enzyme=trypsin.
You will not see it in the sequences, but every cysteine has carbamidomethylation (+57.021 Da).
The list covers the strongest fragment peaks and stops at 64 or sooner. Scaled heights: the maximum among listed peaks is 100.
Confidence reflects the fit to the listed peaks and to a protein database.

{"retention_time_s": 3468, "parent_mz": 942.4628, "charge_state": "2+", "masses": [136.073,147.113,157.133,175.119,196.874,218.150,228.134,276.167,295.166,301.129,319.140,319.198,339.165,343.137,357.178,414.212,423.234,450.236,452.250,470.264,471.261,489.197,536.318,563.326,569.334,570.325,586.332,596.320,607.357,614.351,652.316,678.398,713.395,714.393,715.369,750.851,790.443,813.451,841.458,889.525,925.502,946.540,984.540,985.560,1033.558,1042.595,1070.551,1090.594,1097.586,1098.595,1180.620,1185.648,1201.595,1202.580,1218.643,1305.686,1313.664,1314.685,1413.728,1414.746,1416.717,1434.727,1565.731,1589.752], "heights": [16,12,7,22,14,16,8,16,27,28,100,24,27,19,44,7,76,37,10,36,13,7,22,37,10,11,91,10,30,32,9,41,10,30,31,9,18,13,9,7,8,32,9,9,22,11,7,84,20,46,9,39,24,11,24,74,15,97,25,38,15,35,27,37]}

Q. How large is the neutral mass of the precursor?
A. 1882.911 Da, calculated as (m/z − 1.00728) × 2.

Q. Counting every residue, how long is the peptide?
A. The peptide is 18 residues long.

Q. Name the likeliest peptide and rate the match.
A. NGFMESQGSGVQVIMTAK
Confidence: good, 90%
Other contenders: nothing close

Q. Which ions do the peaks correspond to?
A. 147.113 y1, 218.150 y2, 301.129 b3-18, 319.140 b3, 319.198 y3, 450.236 y4, 563.326 y5, 790.443 y7, 889.525 y8, 946.540 y9, 1033.558 y10, 1090.594 y11, 1218.643 y12, 1305.686 y13, 1416.717 y14-18, 1434.727 y14, 1565.731 b15

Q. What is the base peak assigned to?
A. The signal at m/z 319.140 corresponds to b3, namely the first 3 residues (NGF), charge 1+.

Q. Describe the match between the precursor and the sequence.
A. That is an error of +10.3 ppm, since the calculated m/z is 942.4531.

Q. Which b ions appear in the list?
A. b3 and b15.

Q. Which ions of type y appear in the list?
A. y1, y2, y3, y4, y5, y7, y8, y9, y10, y11, y12, y13 and y14.